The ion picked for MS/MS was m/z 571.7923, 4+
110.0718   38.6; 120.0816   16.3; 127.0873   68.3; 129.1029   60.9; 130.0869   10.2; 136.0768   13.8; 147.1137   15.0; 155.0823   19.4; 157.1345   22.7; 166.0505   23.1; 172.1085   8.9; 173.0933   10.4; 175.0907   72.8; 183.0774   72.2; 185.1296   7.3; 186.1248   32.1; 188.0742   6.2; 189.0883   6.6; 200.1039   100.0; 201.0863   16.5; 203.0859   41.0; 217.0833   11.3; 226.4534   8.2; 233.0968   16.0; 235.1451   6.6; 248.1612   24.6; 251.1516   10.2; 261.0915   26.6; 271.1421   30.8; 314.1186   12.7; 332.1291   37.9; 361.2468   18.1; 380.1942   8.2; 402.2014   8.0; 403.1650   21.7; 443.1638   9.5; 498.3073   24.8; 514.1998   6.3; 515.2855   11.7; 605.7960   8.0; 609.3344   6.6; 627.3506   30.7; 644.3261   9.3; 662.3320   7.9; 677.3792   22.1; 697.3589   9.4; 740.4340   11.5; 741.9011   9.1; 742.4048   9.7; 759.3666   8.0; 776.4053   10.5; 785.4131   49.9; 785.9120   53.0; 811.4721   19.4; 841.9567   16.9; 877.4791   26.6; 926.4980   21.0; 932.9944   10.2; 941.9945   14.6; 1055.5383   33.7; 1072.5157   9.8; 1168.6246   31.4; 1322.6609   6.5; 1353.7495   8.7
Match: AQAMEAISEGKLEDAIEHLTK, 0.99
Modified residues: none
Molecular formula: C97H162N26O35S
Monoisotopic mass: 2283.1417 Da
Error: -0.7 ppm
Backbone bonds with an ion: 18 of 20
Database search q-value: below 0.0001
Precursor neutral mass: 2283.140 Da
Order not shown by the fragments: A1-Q2, G10-K11
Peak assignments: 110.0718 immonium H | 129.1029 y1-H2O | 130.0869 y1-NH3 | 147.1137 y1 | 157.1345 int AI-CO | 172.1085 a2 | 173.0933 int EA-CO | 175.0907 int AM-CO | 183.0774 b2-NH3 | 185.1296 int AI | 186.1248 int GK | 189.0883 int SE-CO | 200.1039 b2 | 201.0863 int EA | 203.0859 int AM | 217.0833 int SE | 233.0968 int ME-CO | 248.1612 y2 | 251.1516 int HL | 261.0915 int ME | 271.1421 b3 | 314.1186 int AME-H2O | 332.1291 int AME | 361.2468 y3 | 380.1942 int IEH | 402.2014 int SEGK | 403.1650 int AMEA | 498.3073 y4 | 514.1998 b5-NH3 | 609.3344 y5-H2O | 627.3506 y5 | 677.3792 y12++ | 740.4340 y6 | 741.9011 y13++ | 742.4048 y13++ iso1 | 776.4053 y14-H2O++ | 785.4131 y14++ | 785.9120 y14++ iso1 | 811.4721 y7 | 841.9567 y15++ | 877.4791 y16++ | 926.4980 y8 | 932.9944 y17-H2O++ | 941.9945 y17++ | 1055.5383 y9 | 1168.6246 y10 | 1353.7495 y12

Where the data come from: Proteolysis was carried out with trypsin. Fragmentation was done with HCD.